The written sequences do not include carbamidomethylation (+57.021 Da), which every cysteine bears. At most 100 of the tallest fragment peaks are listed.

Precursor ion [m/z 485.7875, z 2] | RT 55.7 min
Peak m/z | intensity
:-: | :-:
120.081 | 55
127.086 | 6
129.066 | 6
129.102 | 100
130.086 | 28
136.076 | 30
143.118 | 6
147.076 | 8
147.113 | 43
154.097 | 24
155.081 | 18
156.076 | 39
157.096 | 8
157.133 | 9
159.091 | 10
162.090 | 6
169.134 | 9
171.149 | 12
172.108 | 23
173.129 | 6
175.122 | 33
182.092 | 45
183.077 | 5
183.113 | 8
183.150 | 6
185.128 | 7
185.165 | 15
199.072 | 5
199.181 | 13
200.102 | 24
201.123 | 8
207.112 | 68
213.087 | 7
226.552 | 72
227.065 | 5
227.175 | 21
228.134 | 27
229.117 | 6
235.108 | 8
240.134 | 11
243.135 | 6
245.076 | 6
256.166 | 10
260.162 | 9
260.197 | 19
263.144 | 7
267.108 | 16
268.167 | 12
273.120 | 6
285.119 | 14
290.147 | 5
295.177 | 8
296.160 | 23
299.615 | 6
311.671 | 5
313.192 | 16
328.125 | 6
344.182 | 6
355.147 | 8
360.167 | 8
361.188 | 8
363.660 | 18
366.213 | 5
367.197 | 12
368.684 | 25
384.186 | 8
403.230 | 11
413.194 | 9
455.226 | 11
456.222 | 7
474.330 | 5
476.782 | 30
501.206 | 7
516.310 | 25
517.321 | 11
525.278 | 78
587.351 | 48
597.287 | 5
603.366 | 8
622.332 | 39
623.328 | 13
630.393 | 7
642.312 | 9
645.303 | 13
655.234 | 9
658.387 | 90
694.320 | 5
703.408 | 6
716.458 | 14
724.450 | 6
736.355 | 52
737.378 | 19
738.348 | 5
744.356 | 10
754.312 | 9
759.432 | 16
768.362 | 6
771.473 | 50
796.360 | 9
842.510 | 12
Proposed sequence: QAIAALIDR, secure
Modifications: none | Molecular formula: C42H75N13O13 | Monoisotopic mass: 969.5607 Da | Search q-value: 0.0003 | Species: Fervidobacterium changbaicum | Observed mass: 969.560 Da | Order not shown by the fragments: none
Fragment ions: a2 (172.108), y1 (175.122), b2-H2O (182.092), b2-NH3 (183.077), b2 (200.102), AIA internal (256.166), y2-NH3 (273.120), y2 (290.147), b3-H2O (295.177), b3-NH3 (296.160), b3 (313.192), b4-H2O (366.213), b4-NH3 (367.197), y3 (403.230), precursor-H2O 2+ (476.782), y4 (516.310), y5 (587.351), y6 (658.387), y7 (771.473), y8 (842.510)

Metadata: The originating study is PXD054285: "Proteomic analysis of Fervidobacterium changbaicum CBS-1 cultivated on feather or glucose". This sample is of Fervidobacterium changbaicum origin. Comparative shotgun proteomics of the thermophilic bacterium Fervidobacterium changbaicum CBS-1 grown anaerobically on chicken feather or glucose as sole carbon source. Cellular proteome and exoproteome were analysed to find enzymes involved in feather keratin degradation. Conditions of this sample: strain: CBS-1; genome: CP026721. Enzyme used for proteolysis: trypsin. MS used: Orbitrap Exploris 480.